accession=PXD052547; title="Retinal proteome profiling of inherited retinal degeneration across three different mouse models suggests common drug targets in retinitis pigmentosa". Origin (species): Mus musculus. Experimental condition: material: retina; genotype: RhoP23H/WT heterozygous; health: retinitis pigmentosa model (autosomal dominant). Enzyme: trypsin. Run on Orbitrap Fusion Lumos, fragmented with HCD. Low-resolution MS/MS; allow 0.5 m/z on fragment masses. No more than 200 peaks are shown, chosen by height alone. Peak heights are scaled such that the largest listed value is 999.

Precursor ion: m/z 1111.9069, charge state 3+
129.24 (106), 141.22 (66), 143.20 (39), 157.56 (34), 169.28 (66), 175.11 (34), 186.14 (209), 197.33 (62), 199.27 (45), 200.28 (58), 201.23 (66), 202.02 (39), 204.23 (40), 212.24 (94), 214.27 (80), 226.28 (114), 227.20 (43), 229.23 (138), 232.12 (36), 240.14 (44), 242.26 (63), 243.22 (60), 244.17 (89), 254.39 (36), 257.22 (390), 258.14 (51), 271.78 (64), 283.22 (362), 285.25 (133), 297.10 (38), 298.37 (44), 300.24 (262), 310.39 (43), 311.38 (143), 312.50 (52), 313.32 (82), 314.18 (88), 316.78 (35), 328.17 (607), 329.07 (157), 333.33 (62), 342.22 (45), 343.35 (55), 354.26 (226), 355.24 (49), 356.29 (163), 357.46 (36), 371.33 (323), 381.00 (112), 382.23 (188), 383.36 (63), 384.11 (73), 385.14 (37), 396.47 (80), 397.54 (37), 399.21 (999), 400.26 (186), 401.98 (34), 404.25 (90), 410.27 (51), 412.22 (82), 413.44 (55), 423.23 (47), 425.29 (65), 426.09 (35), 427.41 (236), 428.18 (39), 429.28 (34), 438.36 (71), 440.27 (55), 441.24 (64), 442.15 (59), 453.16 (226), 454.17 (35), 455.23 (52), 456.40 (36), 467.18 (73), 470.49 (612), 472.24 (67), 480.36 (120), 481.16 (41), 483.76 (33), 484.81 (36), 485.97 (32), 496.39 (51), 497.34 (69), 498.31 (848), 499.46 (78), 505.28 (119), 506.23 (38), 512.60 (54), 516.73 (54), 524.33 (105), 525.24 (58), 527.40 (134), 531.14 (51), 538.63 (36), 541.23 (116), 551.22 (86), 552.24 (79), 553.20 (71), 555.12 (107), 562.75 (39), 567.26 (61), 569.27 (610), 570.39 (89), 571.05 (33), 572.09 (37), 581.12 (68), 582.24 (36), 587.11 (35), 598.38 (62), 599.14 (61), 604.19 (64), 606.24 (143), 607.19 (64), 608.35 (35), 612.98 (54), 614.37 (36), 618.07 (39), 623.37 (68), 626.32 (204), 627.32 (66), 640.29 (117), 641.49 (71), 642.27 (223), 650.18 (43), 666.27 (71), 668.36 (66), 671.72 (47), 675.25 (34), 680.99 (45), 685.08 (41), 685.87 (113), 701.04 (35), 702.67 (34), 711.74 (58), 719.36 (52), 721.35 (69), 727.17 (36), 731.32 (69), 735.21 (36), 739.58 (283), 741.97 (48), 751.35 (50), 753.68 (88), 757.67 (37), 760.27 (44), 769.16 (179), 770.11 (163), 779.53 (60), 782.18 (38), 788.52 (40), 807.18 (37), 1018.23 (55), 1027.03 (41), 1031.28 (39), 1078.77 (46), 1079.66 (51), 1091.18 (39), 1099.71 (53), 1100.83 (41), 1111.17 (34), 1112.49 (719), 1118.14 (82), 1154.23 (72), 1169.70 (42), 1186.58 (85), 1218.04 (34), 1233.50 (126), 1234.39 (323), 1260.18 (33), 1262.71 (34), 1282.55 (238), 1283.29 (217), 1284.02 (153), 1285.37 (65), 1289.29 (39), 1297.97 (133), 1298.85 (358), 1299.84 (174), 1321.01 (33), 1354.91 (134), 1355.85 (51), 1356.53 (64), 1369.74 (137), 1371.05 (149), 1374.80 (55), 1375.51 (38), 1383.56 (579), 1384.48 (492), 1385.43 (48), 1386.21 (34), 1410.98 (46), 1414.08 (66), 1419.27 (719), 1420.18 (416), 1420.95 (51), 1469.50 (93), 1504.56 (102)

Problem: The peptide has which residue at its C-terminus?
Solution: Arginine, written R.

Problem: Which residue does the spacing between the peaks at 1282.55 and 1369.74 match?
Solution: Peak-to-peak difference 87.19; matches serine (S), residue mass 87.03.

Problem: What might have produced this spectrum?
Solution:
- GGAAAAVAGLEC[Carbamidomethyl]ASLLDKPVLSPESSIYTTASAR [almost certain]

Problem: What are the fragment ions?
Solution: 399.21 is b6, 498.31 is b7, 569.27 is b8, 328.17 is b5, 1383.56 is y26 2+, 257.22 is b4, 1282.55 is y12, 1283.29 is b27 2+, 186.14 is b3, 626.32 is b9, 400.26 is b6 iso1, 606.24 is y6, 229.23 is y2-NH3 or a4, 1369.74 is y13, 1354.91 is y25 2+, 1233.50 is y23 2+, 480.36 is b7-H2O, 505.28 is y5, 129.24 is b4 2+, 404.25 is y4, 570.39 is b8 iso1, 551.22 is b8-H2O, 1186.58 is b14, 1118.14 is y21 2+, 499.46 is b7 iso1, 627.32 is b9 iso1, 607.19 is y6 iso1, 751.35 is y7-H2O, 481.16 is b7-H2O iso1, 506.23 is y5 iso1, 175.11 is y1

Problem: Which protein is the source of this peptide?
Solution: Potassium voltage-gated channel subfamily B member 1 (Kcnb1, Q03717), residues 698 to 731.

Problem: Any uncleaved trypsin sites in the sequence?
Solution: Missed cleavages: none.

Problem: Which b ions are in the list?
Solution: b3, b4, b5, b6, b7, b8, b9, b14 and b27.